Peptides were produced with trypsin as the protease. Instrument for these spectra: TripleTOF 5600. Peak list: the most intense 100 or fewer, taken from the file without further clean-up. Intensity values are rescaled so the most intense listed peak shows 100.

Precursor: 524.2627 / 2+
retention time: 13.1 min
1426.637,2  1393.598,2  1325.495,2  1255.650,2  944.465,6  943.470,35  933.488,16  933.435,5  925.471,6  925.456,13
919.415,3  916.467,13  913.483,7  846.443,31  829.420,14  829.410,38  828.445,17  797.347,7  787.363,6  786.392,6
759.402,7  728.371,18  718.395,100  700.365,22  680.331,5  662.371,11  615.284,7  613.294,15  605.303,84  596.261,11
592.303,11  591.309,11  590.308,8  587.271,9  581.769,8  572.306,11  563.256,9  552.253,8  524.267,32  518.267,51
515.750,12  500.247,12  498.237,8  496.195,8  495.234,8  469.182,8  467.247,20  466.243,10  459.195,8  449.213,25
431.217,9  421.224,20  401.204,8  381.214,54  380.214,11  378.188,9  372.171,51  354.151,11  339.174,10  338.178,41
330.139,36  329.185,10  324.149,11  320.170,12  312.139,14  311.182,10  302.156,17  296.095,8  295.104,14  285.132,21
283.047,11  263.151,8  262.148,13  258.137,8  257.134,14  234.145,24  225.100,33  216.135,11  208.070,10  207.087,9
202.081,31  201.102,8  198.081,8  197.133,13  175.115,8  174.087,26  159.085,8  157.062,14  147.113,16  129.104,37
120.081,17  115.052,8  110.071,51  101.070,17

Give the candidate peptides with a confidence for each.
NSQLSHFSK
Estimated probability: 99%

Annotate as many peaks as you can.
{"718.40": "y6", "605.30": "y5", "381.21": "y3", "110.07": "imm. H", "518.27": "y4", "129.10": "y1-H2O", "330.14": "b3", "225.10": "internal-SH", "524.27": "prec 2+", "846.44": "y7", "202.08": "b2", "174.09": "a2", "234.15": "y2", "700.37": "y6-H2O", "467.25": "y8 2+", "828.45": "y7-H2O", "120.08": "imm. F", "101.07": "imm. Q", "933.49": "y8", "147.11": "y1", "829.42": "y7-NH3", "916.47": "y8-NH3", "515.75": "prec-NH3 2+", "216.14": "y2-H2O", "329.19": "internal-SQL", "466.24": "internal-QLSH", "207.09": "internal-SH-H2O", "797.35": "b7-NH3"}

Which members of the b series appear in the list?
b2 and b3.

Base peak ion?
Peak at m/z 718.395, assigned y6: the last 6 residues (LSHFSK), charge 1+.

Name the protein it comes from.
Defensin beta 115 (DEFB115, G1U9I4), residues 70 to 78.

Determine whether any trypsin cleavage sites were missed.
No.